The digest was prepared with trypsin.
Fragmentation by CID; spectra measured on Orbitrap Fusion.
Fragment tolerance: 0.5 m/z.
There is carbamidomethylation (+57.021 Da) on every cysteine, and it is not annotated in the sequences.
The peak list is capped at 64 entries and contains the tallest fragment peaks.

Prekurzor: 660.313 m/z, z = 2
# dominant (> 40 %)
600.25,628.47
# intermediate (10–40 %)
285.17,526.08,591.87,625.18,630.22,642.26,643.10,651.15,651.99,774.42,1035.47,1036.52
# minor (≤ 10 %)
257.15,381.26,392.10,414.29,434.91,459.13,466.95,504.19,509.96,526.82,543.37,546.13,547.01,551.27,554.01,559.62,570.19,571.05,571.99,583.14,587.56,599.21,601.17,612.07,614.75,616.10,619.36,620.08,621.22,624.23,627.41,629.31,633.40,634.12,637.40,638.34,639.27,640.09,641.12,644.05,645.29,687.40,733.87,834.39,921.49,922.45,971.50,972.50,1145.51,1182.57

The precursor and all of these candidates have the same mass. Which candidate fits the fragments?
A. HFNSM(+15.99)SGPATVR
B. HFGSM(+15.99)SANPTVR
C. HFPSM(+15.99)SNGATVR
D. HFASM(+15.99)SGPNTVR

Option A: HFNSM(+15.99)SGPATVR. A count of matched b and y ions gives 11 for A, 6 for B, 6 for C and 7 for D.

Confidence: 99%
Identified fragments: 285.17 b2, 381.26 b3-18, 543.37 y5, 591.87 y11^2, 600.25 y6, 601.17 y6+i, 633.40 b5, 651.15 precursor-18^2, 687.40 y7, 834.39 y8, 921.49 y9, 922.45 y9+i, 1035.47 y10, 1036.52 y10+i, 1145.51 b11, 1182.57 y11